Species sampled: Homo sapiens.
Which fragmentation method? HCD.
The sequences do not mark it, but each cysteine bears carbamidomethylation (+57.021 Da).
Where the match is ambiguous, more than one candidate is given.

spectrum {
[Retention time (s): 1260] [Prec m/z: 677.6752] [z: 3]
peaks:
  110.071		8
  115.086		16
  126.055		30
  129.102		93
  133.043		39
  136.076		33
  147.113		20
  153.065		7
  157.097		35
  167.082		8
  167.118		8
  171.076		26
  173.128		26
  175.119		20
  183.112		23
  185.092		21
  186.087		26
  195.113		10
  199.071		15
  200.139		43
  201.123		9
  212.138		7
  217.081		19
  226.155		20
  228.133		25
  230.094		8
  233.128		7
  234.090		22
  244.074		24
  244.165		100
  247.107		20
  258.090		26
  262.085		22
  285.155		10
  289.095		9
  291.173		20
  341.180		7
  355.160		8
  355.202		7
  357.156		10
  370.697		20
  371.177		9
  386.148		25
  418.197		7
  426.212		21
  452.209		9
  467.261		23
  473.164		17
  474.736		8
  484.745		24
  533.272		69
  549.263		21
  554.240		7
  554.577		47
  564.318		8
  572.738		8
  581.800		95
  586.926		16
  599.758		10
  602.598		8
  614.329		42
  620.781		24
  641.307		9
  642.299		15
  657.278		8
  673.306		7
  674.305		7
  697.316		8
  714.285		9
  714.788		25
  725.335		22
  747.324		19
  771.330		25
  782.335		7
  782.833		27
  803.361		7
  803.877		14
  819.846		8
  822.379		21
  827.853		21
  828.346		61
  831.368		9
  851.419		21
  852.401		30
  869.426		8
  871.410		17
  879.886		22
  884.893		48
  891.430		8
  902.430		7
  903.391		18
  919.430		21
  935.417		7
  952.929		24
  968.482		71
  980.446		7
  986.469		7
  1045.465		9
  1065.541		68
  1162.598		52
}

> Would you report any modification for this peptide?
No.

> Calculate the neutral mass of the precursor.
Computed: 2030.004 Da. Method: (m/z − 1.00728) × 3.

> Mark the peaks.
147.11: y1; 244.17: y2; 614.33: y5; 968.48: y8; 484.75: y8^2+; 1065.54: y9; 533.27: y9^2+; 1162.60: y10; 581.80: y10^2+; 228.13: b2; 291.17: b5^2+; 869.43: b7; 129.10: y1-H2O; 226.16: y2-H2O; 467.26: b4-NH3; 564.32: b5-NH3; 851.42: b7-H2O; 852.40: b7-NH3; 426.21: b7-H2O^2+; 474.74: b8-H2O^2+; 200.14: a2; 355.16: int. PQE; 386.15: int. QPC; 549.26: int. PPPQE; 133.04: immonium C(cam)

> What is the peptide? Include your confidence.
QVKQPCQPPPQEPCIPK, 0.99

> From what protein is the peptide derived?
Cornifin-A (SPRR1A, P35321), residues 20 to 36; number of other genes with the same peptide: 1.

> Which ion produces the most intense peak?
m/z 244.165 represents y2, namely the last 2 residues (PK), charge 1+.